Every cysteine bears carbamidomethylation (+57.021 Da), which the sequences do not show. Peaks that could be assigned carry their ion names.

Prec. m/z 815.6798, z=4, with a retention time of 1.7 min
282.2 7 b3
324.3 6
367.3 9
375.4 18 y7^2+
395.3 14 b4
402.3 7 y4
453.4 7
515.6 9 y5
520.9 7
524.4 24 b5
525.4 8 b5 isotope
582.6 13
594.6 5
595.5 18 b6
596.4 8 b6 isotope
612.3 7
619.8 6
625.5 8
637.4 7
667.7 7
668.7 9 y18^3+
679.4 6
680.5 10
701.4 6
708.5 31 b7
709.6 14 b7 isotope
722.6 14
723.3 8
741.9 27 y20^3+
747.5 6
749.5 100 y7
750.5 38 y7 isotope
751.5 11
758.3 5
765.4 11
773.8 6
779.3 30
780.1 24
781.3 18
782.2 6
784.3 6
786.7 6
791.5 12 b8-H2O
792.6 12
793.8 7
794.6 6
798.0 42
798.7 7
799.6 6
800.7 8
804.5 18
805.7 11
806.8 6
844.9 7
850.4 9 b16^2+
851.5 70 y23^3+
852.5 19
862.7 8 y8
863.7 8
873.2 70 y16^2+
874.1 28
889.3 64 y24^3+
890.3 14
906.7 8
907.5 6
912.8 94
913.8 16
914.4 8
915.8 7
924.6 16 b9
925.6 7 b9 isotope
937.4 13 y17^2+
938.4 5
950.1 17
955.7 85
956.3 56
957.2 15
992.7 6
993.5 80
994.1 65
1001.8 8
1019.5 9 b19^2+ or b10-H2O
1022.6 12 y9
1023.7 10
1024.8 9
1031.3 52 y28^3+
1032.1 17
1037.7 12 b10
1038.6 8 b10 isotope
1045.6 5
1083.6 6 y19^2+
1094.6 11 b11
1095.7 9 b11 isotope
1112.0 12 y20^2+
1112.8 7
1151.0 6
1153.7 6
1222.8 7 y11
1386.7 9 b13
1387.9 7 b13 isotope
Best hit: APILEALTDLGYEKPSPIQ[Deamidated]AECIPHLLGGR
Conf.: toss-up
Not ruled out: APILEALTDLGYEKPSPIQAECIPHLLGGR via the M+1 peak - long shot
Neutral mass: 3258.690 Da

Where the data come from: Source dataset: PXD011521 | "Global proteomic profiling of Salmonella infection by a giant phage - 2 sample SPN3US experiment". The proteins had been digested by trypsin. The instrument in this experiment was LTQ Orbitrap Velos. MS2 resolution: low (0.5 m/z tolerance).